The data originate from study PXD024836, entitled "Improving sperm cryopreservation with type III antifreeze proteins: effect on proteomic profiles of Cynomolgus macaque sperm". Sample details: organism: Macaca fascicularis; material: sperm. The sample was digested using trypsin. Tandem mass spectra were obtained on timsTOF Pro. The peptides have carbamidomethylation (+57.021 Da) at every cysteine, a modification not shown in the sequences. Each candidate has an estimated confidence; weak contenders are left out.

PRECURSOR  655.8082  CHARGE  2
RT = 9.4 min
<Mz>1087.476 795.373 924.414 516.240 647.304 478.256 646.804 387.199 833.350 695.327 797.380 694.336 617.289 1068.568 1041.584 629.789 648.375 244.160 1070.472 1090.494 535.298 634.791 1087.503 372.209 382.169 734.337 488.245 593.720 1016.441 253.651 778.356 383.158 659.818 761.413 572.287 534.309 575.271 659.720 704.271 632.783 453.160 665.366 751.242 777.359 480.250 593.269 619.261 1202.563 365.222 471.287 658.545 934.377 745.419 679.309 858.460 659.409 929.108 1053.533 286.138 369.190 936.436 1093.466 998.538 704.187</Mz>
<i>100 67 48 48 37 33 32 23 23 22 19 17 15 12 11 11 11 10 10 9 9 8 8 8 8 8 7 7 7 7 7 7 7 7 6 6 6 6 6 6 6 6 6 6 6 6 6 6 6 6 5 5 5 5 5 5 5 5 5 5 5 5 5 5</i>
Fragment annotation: -
Peptide: unidentified
Observed mass: 1309.602 Da